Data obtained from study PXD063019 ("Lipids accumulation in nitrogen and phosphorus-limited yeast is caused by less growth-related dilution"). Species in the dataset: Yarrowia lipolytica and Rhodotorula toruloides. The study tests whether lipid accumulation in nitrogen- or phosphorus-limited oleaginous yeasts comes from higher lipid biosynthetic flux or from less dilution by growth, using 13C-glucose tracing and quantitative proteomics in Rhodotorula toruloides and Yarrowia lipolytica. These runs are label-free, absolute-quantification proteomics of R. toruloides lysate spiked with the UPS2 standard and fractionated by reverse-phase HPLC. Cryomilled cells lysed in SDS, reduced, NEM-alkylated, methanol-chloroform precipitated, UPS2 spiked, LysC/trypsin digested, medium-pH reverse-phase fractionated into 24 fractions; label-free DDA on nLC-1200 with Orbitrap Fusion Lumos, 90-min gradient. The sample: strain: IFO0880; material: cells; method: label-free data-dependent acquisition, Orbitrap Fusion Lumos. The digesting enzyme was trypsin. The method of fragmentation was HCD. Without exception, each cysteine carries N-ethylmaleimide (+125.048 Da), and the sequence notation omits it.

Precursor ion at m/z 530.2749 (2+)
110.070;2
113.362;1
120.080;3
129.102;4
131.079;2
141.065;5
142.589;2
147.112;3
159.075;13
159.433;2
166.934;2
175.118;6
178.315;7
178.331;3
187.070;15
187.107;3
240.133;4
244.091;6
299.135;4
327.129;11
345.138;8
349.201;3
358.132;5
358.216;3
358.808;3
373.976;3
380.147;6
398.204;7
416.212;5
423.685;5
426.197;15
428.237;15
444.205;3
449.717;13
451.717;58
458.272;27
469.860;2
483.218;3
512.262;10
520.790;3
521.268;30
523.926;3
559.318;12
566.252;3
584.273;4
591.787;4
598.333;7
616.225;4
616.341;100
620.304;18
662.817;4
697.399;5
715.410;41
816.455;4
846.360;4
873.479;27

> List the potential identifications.
GEGTVGTPSVR
Certainty: 0.99

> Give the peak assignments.
ion	m/z
a2	159.075
y1	175.118
b2	187.070
internal-SV	187.107
b3	244.091
b4-H2O	327.129
b4	345.138
y7-H2O 2+	349.201
a5	416.212
b5-H2O	426.197
y9-H2O 2+	428.237
b5	444.205
y4	458.272
b6-H2O	483.218
precursor-H2O 2+	521.268
y5	559.318
b7-H2O	584.273
y6-H2O	598.333
y6	616.341
y7-H2O	697.399
y7	715.410
y8	816.455
y9	873.479

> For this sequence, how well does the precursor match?
The calculated m/z comes out at 530.2751, for an error of -0.4 ppm.

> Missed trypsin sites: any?
No.